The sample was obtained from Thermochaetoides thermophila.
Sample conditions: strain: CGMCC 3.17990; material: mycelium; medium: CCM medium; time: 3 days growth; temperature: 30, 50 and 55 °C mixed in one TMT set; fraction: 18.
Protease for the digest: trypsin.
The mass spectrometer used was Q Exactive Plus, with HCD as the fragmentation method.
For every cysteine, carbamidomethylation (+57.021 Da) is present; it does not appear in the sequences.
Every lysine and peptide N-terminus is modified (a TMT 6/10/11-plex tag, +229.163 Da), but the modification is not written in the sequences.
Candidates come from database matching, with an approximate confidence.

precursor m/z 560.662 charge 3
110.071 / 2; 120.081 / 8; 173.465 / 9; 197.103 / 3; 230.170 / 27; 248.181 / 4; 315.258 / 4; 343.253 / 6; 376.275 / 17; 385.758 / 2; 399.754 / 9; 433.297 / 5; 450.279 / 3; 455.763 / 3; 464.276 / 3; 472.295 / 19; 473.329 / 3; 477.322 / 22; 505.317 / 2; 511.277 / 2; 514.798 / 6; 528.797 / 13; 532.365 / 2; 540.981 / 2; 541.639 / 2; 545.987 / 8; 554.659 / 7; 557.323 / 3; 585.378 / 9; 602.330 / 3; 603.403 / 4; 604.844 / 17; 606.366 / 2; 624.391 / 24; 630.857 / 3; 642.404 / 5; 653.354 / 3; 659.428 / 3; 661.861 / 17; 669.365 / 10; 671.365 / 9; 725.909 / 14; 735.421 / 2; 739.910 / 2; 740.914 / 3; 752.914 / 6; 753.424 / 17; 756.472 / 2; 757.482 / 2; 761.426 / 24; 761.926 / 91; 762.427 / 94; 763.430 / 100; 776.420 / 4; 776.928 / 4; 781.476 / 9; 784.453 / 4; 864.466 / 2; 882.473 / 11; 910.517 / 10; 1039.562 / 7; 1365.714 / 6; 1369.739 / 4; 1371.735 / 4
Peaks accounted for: 230.170 whole tag, 624.391 y3, 477.322 y2, 472.295 b2, 604.844 y8^2+, 376.275 y1, 528.797 b7^2+, 882.473 y5, 669.365 y9^2+, 910.517 b6-17, 585.378 b3, 781.476 b5-17, 399.754 b5^2+, 120.081 immonium F, 1039.562 b7-17, 554.659 precursor-18^3+, 343.253 b1, 642.404 b4, 315.258 a1, 464.276 b6^2+, 602.330 b8^2+, 455.763 b6-17^2+, 735.421 y4-18, 864.466 y5-18, 511.277 y6-17^2+
Leading candidate: LEIGREEFTK [high, 99%]
Modifications: only the fixed ones; Formula: C70[13C]8H128N16[15N]2O22; Calculated monoisotopic mass: 1678.9660 Da; Share of listed intensity explained: 34%; Cleavages seen: 9 of 9; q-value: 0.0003; Protein: Valine--tRNA ligase, mitochondrial (CTHT_0011860, G0S102); Species: Chaetomium thermophilum; Measured neutral mass: 1678.964 Da; Order not fixed by the main ion series: none